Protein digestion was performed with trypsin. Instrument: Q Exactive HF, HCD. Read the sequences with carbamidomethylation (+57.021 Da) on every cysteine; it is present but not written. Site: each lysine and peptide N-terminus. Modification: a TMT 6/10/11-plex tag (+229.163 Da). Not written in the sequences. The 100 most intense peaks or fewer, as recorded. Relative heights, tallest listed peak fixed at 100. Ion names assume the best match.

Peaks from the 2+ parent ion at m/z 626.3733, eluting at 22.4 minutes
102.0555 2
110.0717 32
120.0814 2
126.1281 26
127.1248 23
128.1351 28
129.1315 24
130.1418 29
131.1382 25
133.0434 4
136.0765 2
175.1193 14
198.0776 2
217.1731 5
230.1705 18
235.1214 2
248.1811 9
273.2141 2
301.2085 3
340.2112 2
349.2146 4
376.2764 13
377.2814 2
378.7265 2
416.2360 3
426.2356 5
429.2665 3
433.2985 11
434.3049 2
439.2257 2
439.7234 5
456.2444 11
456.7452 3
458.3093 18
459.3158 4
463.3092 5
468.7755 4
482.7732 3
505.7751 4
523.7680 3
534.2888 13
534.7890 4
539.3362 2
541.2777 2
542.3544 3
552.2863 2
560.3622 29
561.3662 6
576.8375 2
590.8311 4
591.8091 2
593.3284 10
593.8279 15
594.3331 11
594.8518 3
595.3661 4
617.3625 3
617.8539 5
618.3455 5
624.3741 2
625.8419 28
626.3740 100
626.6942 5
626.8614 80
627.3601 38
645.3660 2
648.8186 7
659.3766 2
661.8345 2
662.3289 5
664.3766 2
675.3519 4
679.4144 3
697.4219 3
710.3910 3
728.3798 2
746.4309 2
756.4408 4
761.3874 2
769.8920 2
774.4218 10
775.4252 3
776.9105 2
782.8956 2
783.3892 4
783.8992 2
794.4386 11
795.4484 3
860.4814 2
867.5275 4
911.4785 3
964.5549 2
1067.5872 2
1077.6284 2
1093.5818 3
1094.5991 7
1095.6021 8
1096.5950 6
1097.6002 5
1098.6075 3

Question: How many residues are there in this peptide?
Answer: 9 amino acid residues.

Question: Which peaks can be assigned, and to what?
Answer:
175.1193 y1 +R
458.3093 y4 +GIL
710.3910 y6 +HN[Deamidated]
301.2085 b1 +A
429.2665 b2 +Q
542.3544 b3 +I
679.4144 b4 +H
340.2112 b4++
794.4386 b5 +N[Deamidated]
426.2356 b6++ +G
964.5549 b7 +I
482.7732 b7++
1077.6284 b8 +L
273.2141 a1
617.3625 precursor-H2O++
617.8539 precursor-NH3++
626.3740 precursor++
110.0717 H immonium
230.1705 tag ion
126.1281 reporter
127.1248 reporter
128.1351 reporter
129.1315 reporter
130.1418 reporter
131.1382 reporter
459.3158 y4 isotope
795.4484 b5 isotope

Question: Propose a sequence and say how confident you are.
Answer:
1) AQIHN[Deamidated]GILR 99%

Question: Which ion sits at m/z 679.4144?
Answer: m/z 679.4144, ion b4, the first 4 residues (AQIH), charge 1+.